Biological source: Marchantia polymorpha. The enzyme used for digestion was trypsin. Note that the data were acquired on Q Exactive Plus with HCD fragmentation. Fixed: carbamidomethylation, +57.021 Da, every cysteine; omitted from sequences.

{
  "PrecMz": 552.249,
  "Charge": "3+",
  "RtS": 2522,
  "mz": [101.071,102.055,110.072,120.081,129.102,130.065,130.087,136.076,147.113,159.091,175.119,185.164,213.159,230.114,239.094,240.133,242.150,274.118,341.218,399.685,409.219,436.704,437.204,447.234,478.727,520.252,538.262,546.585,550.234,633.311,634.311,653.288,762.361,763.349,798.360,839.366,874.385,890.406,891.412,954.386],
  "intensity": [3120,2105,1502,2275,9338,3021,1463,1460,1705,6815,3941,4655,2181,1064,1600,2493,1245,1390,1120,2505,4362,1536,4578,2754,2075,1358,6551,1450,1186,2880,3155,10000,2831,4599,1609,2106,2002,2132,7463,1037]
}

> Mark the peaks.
[(175.119, "y1"), (409.219, "y3"), (538.262, "y4"), (653.288, "y5"), (839.366, "y6"), (954.386, "y7"), (763.349, "y12++"), (520.252, "y4-H2O"), (240.133, "b2-H2O"), (798.360, "b7-H2O"), (399.685, "b7-H2O++"), (550.234, "b9-H2O++"), (102.055, "a1"), (120.081, "F immonium"), (159.091, "W immonium")]

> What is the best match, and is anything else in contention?
1. EKKEGEDWDESFR - 99%
Looks chimeric with: VLQEWGQSR (2+, m/z 551.79): b2 213.159, b3 341.218, y4 447.234, y5 633.311, y7 890.406